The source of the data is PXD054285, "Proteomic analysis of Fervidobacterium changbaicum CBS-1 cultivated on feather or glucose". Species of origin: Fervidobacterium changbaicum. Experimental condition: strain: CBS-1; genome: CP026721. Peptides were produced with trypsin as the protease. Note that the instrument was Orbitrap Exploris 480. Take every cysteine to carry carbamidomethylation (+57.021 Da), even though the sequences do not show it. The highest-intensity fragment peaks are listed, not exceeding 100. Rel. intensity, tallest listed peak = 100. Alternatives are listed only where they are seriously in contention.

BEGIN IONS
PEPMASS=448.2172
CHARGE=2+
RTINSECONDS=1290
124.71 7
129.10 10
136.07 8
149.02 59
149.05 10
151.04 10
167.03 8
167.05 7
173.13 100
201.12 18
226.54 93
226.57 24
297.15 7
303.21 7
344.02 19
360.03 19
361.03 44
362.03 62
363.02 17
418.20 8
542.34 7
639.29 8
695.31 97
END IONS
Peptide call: SLGGYGEGR (0.90)
Modified residues: none
Calculated monoisotopic mass: 894.4195 Da
Share of listed intensity explained: 37%
Bonds covered: 2 of 8
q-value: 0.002
Protein's organism: Fervidobacterium changbaicum
Stretches of unproven order: S1-L2, G3-Y5, G6-R9
Interpreted peaks: 418.20 y4 | 695.31 y7 | 201.12 b2 | 297.15 b4-H2O | 173.13 a2 | 136.07 Y immonium